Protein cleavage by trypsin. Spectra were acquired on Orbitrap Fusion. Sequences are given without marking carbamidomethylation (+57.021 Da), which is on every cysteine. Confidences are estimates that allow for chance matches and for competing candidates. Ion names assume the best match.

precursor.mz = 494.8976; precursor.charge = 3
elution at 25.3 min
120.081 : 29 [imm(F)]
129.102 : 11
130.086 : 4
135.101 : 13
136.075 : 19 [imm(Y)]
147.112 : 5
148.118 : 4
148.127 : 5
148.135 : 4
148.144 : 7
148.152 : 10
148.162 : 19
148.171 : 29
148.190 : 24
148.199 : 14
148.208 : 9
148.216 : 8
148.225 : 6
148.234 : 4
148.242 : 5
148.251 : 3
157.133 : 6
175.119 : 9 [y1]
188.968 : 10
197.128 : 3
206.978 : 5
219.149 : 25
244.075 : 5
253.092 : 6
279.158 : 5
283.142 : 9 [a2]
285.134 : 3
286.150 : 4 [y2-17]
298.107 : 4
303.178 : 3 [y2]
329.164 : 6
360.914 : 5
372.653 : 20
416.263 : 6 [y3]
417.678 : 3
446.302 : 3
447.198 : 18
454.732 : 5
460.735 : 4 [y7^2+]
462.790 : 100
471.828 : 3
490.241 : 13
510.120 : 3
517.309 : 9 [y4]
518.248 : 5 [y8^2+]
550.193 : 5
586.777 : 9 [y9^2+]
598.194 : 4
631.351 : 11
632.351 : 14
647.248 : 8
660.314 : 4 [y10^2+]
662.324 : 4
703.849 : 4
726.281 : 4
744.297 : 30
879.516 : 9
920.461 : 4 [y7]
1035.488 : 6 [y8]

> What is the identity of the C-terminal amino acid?
R = arginine.

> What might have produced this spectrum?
{"YFHDCKDTLQR": 0.99}

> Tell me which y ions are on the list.
y1, y2, y3, y4, y7, y8, y9 and y10.

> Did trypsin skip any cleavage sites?
1 in total, after K6.

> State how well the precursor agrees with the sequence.
From the calculated m/z, 494.8980, an error of -0.8 ppm follows.

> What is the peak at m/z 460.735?
m/z 460.735 = y7^2+; the last 7 residues (CKDTLQR), charge 2+.